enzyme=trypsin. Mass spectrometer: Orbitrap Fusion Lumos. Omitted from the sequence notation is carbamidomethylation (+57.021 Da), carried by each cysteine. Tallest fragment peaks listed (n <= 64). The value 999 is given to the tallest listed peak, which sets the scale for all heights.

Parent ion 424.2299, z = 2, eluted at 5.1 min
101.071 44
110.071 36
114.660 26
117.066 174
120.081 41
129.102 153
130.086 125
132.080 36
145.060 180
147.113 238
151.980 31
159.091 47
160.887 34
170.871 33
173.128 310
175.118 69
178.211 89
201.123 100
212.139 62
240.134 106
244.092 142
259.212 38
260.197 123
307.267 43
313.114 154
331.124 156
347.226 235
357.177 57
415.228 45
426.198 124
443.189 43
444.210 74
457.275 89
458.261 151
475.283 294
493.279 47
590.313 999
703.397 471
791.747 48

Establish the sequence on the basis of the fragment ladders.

The 2+ precursor at m/z 424.2299 corresponds to a neutral mass of 846.445 Da.

y series read C-terminus first; origin at water plus a proton (19.018):
y1 147.113: +128.095 = K
y2 260.197: +113.084 = L/I
y3 347.226: +87.029 = S
y4 475.283: +128.057 = Q
y5 590.313: +115.030 = D
y6 703.397: +113.084 = L/I
Spacing between the final y ion and MH+: 144.06 = a gap (could be G + S, in either order)

Sequence with mass gaps: [144.06 Da]LDQSLK. Read L as L or I.

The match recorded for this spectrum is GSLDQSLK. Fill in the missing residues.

The gap of 144.06 is GS, calculated 144.053.
Its calculated mass is 846.445 Da, and the precursor gives 846.445.

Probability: 99%
Labelled peaks:
Q immonium 101.071
a2 117.066
y1-H2O 129.102
y1-NH3 130.086
b2 145.060
y1 147.113
SL-CO internal 173.128
SL internal 201.123
b3-H2O 240.134
DQ internal 244.092
y2 260.197
DQS-H2O internal 313.114
DQS internal 331.124
y3 347.226
LDQ internal 357.177
precursor-H2O++ 415.228
SLDQ internal 444.210
y4-H2O 457.275
y4-NH3 458.261
y4 475.283
y5 590.313
y6 703.397